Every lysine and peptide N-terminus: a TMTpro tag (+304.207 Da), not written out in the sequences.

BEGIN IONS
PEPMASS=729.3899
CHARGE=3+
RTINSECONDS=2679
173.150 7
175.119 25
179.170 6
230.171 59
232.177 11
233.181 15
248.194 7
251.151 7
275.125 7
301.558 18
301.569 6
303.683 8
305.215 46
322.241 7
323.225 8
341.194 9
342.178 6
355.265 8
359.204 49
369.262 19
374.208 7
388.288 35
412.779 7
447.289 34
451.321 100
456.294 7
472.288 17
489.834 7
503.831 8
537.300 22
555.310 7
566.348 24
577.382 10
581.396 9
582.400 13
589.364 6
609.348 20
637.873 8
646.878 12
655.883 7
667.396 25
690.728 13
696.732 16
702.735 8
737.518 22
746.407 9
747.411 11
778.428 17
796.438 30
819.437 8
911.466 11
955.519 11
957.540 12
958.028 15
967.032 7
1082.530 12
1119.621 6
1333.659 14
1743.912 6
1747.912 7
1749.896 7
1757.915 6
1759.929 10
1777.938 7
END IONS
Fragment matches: y1 (451.321), y2 (566.348), y3 (667.396), y4 (796.438), y5 (911.466), y7 (1082.530), b1 (737.518), b1++ (369.262), b2++ (412.779), y4-H2O (778.428), b3-H3PO4++ (447.289), b4-H3PO4++ (503.831), b6-H3PO4++ (589.364), b7-H3PO4++ (646.878), b10-H3PO4++ (819.437), parent-H3PO4+++ (696.732), tag ion (305.215)
Peptide candidates:
  KSS[Phospho]LGNDETDK | 95%
Modified residues: phosphorylation on S3
Precursor error: +1.3 ppm
Explained intensity: 41%
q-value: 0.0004
Protein: Protein cordon-bleu (Cobl, Q5NBX1)

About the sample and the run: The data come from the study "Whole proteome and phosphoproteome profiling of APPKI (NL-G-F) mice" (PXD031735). Taxonomy: Mus musculus. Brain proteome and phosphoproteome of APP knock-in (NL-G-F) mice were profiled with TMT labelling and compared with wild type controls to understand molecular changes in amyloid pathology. The digest was prepared with trypsin. Instrument: Q Exactive HF (fragmentation by HCD).